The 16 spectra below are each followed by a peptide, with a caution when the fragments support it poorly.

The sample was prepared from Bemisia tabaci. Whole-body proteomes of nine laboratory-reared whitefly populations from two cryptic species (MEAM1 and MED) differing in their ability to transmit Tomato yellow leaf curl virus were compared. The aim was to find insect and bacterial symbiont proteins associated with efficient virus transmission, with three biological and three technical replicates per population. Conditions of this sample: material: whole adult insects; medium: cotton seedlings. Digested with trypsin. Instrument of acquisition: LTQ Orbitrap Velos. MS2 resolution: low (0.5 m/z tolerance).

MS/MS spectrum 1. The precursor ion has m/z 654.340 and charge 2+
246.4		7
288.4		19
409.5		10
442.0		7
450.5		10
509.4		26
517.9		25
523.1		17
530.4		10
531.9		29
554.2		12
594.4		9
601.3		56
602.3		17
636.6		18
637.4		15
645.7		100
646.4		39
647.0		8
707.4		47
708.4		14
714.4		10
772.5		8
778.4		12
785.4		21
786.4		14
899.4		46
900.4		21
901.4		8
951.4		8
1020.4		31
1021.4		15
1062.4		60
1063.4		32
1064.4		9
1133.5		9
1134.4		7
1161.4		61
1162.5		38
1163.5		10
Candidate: unidentified
Measured neutral mass: 1306.665 Da

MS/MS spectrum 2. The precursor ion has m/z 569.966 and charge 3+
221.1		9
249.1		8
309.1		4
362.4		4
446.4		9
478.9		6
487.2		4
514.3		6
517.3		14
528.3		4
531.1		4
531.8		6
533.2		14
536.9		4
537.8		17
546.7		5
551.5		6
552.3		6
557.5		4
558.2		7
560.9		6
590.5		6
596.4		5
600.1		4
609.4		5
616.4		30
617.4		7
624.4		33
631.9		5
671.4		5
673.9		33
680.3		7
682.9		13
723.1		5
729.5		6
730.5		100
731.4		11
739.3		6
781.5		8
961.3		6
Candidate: VNQKM(ox)AQYIEAGLAR
Estimated confidence: fair, 65%
Close rivals: DDLFNTNASIVASIVK at M+1, speculative, 15%
More than one sequence is compatible with the scan.
Measured neutral mass: 1706.876 Da
Interpreted peaks (top candidate):
616.4: y6
729.5: y7
671.4: b6-NH3

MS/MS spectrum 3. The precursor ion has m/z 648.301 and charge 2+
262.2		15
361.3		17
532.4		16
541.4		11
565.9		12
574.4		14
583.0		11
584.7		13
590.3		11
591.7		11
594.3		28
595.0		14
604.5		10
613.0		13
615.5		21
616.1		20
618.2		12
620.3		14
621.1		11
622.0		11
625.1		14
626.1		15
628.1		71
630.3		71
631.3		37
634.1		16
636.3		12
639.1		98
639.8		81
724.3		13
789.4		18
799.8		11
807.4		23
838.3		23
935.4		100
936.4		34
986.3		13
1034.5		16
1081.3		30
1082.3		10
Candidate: NM(ox)VPGDAVYGEK
Estimated confidence: fair, 70%
Measured neutral mass: 1294.587 Da
Interpreted peaks:
838.3: y8
935.4: y9
1034.5: y10
262.2: b2
361.3: b3
630.3: b6
639.1: prec-H2O²⁺
631.3: b6 13C
936.4: y9 13C

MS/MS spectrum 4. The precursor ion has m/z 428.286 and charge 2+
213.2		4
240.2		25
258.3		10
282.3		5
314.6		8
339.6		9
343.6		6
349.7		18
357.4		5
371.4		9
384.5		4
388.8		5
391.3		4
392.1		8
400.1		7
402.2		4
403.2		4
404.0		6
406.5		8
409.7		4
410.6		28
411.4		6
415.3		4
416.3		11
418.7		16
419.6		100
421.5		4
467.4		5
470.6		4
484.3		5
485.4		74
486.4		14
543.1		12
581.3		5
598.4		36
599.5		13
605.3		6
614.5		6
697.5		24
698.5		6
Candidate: GTVLPIKK
Estimated confidence: good, 85%
Calculated monoisotopic mass: 854.5589 Da | Taxon: Bemisia tabaci | Measured neutral mass: 854.557 Da
Interpreted peaks:
485.4: y4
598.4: y5
697.5: y6
349.7: y6²⁺
240.2: b3-H2O
258.3: b3 or y2-NH3
371.4: b4 or y3-NH3
419.6: prec-H2O²⁺
486.4: y4 13C
599.5: y5 13C
698.5: y6 13C

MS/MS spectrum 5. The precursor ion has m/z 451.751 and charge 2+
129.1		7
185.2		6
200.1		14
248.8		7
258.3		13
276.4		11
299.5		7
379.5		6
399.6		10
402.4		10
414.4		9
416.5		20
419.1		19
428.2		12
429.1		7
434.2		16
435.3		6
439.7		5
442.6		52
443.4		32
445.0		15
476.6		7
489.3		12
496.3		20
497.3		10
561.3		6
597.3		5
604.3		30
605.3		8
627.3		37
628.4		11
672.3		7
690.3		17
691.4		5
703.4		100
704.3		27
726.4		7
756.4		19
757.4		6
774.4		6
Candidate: KAKDSPEK
Estimated confidence: fair, 65%
Measured neutral mass: 901.487 Da
Interpreted peaks:
276.4: y2
703.4: y6
774.4: y7
200.1: b2
627.3: b6
756.4: b7
129.1: y1-H2O
442.6: prec-H2O²⁺
628.4: b6 13C
704.3: y6 13C

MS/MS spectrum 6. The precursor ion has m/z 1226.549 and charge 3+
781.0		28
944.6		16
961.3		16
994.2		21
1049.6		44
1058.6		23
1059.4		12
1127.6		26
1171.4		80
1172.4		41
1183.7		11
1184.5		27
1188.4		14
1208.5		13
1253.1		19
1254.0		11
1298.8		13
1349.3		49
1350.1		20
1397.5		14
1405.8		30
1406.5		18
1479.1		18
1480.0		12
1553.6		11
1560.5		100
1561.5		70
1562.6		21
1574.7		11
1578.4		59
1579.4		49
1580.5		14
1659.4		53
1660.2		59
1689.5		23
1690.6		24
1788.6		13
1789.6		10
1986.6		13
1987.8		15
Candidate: no reliable match
Measured neutral mass: 3676.625 Da

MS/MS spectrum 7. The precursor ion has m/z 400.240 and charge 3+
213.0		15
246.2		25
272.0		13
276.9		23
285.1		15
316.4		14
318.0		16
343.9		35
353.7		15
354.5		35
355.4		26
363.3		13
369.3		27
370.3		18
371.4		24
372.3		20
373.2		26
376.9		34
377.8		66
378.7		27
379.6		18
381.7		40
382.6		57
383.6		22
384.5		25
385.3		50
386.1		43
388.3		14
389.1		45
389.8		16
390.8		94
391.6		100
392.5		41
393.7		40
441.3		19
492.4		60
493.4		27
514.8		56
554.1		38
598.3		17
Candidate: no confident match
Measured neutral mass: 1197.698 Da

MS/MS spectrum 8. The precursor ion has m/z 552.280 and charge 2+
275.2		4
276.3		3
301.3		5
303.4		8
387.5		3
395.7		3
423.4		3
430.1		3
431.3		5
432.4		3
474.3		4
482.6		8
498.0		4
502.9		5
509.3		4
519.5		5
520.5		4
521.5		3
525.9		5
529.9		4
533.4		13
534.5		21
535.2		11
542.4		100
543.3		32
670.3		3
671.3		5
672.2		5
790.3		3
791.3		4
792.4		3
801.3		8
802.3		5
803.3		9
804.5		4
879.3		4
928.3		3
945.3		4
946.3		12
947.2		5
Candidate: unassigned
Measured neutral mass: 1102.545 Da

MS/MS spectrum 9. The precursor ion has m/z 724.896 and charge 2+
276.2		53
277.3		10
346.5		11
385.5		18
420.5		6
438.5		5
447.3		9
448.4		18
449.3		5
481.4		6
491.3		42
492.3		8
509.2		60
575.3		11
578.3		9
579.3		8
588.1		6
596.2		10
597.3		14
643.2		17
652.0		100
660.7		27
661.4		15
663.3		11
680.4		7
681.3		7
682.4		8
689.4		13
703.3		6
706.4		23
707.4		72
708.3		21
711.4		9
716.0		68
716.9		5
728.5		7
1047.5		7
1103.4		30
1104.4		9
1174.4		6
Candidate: RIDQSKPYDAKK
Estimated confidence: tentative, 40%
Measured neutral mass: 1447.777 Da
Interpreted peaks:
346.5: y3
385.5: b3
728.5: b6
588.1: b10²⁺
652.0: b11²⁺
711.4: b6-NH3
716.0: prec-H2O²⁺

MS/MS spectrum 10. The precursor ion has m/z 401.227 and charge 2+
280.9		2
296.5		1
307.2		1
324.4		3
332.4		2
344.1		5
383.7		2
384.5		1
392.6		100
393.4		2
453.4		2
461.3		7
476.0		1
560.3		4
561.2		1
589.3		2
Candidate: QLVENAK
Estimated confidence: fair, 65%
Measured neutral mass: 800.439 Da
Interpreted peaks:
332.4: y3
461.3: y4
560.3: y5
392.6: prec-H2O²⁺
561.2: y5 13C

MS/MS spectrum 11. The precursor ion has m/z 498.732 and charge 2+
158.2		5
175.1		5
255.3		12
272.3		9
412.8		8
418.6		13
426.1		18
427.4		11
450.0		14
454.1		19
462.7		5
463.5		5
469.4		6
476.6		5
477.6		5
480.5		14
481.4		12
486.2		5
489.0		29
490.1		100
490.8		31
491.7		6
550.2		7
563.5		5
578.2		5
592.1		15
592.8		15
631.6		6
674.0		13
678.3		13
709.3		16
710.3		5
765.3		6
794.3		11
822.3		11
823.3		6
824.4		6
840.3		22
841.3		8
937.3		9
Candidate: RMMMQSGR
Estimated confidence: firm, 98%
Calculated monoisotopic mass: 995.4463 Da | Measured neutral mass: 995.449 Da
Interpreted peaks:
175.1: y1
578.2: y5
709.3: y6
840.3: y7
550.2: b4
678.3: b5
765.3: b6
822.3: b7
158.2: y1-NH3
794.3: a7
490.1: prec-H2O²⁺
710.3: y6 13C
841.3: y7 13C

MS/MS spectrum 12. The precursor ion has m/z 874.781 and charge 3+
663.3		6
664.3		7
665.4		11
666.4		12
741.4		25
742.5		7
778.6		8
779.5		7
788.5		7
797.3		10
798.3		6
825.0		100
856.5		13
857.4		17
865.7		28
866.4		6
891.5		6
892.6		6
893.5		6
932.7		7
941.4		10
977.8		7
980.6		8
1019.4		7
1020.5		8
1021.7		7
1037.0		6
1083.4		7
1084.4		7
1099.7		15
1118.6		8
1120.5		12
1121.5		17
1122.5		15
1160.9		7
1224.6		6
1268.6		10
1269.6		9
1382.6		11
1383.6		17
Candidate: (ac)-TTAAYLEQYLDTLENLPVELQR
Estimated confidence: tentative, 60%
Measured neutral mass: 2621.321 Da
Interpreted peaks:
741.4: y6
980.6: y16²⁺
1037.0: y17²⁺
1118.6: y18²⁺
663.3: b6
1083.4: b9
941.4: b16²⁺
1224.6: b21²⁺
742.5: y6 13C

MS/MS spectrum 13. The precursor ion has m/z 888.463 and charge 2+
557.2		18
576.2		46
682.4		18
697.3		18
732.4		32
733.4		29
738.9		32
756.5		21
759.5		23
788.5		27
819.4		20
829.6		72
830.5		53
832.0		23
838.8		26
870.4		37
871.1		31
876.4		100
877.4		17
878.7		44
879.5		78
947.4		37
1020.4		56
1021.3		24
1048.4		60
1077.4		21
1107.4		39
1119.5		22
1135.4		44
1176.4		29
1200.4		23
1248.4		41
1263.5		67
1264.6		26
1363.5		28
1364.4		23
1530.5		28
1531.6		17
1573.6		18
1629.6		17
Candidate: ISVLDLDEGTTKEEVK
Estimated confidence: firm, 99%
Calculated monoisotopic mass: 1774.9200 Da | Taxon: Bemisia tabaci | Measured neutral mass: 1774.911 Da
Interpreted peaks:
1020.4: y9
1135.4: y10
1248.4: y11
1363.5: y12
682.4: y12²⁺
738.9: y13²⁺
788.5: y14²⁺
832.0: y15²⁺
1530.5: b14
1629.6: b15
879.5: prec-H2O²⁺
1021.3: y9 13C
1364.4: y12 13C
1531.6: b14 13C

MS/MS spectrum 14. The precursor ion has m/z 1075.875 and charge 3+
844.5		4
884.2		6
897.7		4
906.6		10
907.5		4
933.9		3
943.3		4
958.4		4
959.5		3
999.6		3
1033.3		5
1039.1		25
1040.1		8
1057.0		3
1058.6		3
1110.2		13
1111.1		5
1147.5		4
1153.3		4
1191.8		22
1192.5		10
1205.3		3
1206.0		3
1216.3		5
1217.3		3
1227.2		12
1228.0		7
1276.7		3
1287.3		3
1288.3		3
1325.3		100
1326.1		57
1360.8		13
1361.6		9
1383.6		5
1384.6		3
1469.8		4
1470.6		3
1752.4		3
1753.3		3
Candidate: no reliable match
Measured neutral mass: 3224.603 Da

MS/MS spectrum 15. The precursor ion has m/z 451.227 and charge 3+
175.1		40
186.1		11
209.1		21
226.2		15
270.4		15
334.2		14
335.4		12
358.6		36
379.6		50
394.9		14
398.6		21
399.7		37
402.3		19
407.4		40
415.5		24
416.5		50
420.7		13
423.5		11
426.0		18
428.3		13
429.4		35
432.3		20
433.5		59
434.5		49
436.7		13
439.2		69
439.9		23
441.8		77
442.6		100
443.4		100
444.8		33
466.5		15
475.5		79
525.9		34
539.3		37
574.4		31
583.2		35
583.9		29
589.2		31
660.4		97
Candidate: GKWLEAFSEER
Estimated confidence: speculative, 30%
Measured neutral mass: 1350.659 Da
Interpreted peaks:
175.1: y1
433.5: y3
583.9: y9²⁺
432.3: y10³⁺
186.1: b2
589.2: b10²⁺
334.2: y5²⁺ or b6-H2O²⁺

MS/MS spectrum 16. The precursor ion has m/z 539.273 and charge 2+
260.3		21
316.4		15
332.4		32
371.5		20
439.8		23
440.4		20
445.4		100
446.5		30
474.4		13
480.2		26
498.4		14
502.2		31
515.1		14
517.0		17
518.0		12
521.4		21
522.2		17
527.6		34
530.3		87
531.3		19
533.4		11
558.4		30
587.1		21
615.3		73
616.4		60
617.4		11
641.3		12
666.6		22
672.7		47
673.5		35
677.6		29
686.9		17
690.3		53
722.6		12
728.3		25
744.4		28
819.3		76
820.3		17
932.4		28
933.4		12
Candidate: no peptide assigned
Measured neutral mass: 1076.531 Da